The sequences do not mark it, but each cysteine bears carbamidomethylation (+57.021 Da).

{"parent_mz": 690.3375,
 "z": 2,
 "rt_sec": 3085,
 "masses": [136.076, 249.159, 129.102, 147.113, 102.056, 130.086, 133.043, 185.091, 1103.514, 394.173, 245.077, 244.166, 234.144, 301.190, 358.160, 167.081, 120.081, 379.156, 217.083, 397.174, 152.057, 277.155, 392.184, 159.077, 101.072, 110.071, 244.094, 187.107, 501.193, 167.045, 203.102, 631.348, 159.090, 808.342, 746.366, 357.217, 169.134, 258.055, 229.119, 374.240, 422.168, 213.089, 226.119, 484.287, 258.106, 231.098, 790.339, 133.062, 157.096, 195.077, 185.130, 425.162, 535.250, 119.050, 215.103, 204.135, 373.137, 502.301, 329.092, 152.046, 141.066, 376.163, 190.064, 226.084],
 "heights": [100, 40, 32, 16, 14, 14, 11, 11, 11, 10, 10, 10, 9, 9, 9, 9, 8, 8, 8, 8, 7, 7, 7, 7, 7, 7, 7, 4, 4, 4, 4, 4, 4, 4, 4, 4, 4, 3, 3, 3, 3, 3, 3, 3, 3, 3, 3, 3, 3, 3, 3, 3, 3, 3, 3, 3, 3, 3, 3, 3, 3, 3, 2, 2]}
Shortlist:
1. YLDELDEQQVK (99%)
Modified residues: none
Mass error: -0.9 ppm
Bonds covered: 7 of 10
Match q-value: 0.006
Source protein: C2 domain-containing protein (Tb07.28B13.500, Q57WH0)
Position in protein: 697-707
Taxon: Trypanosoma brucei
Observed mass: 1378.660 Da
Stretches of unproven order: Y1-L2, E4-L5, Q9-V10
Fragment annotation:
101.072	immonium Q
102.056	immonium E
129.102	y(1)-H2O
130.086	y(1)-NH3
136.076	immonium Y
147.113	y(1)
217.083	int(DE-CO)
229.119	int(LD)
245.077	int(DE)
249.159	a(2)
258.106	int(EQ)
277.155	b(2)
357.217	y(3)-NH3
358.160	int(LDE)
373.137	int(DEQ)
374.240	y(3)
392.184	b(3)
484.287	y(4)-H2O
501.193	int(DEQQ)
502.301	y(4)
631.348	y(5)
746.366	y(6)
1103.514	y(9)

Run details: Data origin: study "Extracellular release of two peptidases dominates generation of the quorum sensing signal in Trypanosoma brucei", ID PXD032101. The biological source of the sample is Trypanosoma brucei. Parasites incubated 2 h in serum-free Creek's Minimal Medium; supernatant acetone-precipitated, short SDS-PAGE, in-gel trypsin digestion; nano-HPLC (Acclaim PepMap 50 cm) on Q Exactive, 90 min gradient, MASCOT search. Experimental condition: material: culture supernatant (released proteins); medium: Creek's Minimal Medium without serum; time: stumpy form; extract: acetone-precipitated protein, in-gel trypsin digest. Peptides were generated by digestion with trypsin. The spectra were recorded on Q Exactive.